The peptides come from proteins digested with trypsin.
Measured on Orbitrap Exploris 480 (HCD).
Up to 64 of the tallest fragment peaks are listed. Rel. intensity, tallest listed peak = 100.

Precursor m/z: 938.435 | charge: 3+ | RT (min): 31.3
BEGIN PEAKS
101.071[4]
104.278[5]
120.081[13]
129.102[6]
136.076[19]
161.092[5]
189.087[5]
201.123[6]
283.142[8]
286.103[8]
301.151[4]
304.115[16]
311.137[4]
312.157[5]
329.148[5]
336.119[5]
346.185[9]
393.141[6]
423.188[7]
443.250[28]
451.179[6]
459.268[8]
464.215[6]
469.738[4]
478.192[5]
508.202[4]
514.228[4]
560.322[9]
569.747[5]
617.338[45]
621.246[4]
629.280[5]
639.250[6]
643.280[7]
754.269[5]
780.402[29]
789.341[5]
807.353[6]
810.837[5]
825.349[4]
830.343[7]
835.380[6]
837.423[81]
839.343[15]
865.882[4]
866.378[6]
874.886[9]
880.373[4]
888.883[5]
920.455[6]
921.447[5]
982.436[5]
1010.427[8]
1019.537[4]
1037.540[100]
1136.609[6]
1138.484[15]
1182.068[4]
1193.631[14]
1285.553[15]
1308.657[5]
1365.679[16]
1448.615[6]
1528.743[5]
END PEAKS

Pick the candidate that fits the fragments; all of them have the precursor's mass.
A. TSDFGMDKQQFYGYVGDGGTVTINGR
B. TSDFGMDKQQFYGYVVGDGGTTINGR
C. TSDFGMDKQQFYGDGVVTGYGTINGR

Candidate C, TSDFGMDKQQFYGDGVVTGYGTINGR.

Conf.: 0.99
Annotated peaks: 101.071: Q immonium; 120.081: F immonium; 136.076: Y immonium; 161.092: a2; 189.087: b2; 201.123: int(VT); 283.142: int(FY-28); 286.103: b3-18; 304.115: b3; 311.137: int(FY); 329.148: int(GDGV); 336.119: int(YGD); 346.185: y3; 393.141: int(YGDG); 423.188: a4; 451.179: b4; 459.268: y4; 469.738: y9^2; 508.202: b5; 560.322: y5; 569.747: b10^2; 617.338: y6; 639.250: b6; 643.280: b11^2; 754.269: b7; 780.402: y7; 810.837: b14^2; 830.343: b15-18^2; 837.423: y8; 839.343: b15^2; 880.373: b16-17^2; 888.883: b16^2; 920.455: y9-18; 921.447: y9-17; 982.436: a9; 1010.427: b9; 1019.537: y10-18; 1037.540: y10; 1136.609: y11; 1138.484: b10; 1182.068: y22^2; 1193.631: y12; 1285.553: b11; 1308.657: y13; 1365.679: y14; 1448.615: b12; 1528.743: y15